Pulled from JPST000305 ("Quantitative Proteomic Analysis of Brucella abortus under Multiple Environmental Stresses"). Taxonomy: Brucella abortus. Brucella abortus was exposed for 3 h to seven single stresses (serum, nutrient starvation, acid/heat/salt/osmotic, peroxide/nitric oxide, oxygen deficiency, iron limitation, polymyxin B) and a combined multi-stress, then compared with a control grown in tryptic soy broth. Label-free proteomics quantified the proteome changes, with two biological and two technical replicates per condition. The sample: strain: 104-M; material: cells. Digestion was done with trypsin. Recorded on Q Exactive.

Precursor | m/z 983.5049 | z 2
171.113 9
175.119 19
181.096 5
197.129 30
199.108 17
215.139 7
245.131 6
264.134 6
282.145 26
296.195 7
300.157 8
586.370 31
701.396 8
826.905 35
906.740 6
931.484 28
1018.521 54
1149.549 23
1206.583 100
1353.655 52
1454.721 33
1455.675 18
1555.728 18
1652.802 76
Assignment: ITVPTTFGMSTEDLNAIR
Probability correct: 99%
Modified residues: none; Monoisotopic mass: 1964.9877 Da; Explained intensity: 86%; Bond coverage: 10 of 17; Source protein: Lipoprotein, Bmp family (BruAb2_0010, Q57A71); Residues: 346-363; Organism: Brucella abortus; Precursor neutral mass: 1964.995 Da; Stretches of unproven order: I1-T2, P4-T6, T11-E12, L14-I17
Assignments:
1206.583	y11
1652.802	y15
1018.521	y9
1353.655	y12
826.905	y15^2
586.370	y5
197.129	b2-H2O
931.484	y8
282.145	int(PTT-H2O)
1149.549	y10
175.119	y1
199.108	int(PT)
171.113	int(PT-CO)
300.157	int(PTT)
701.396	y6
296.195	b3-H2O
215.139	b2
181.096	int(PT-H2O)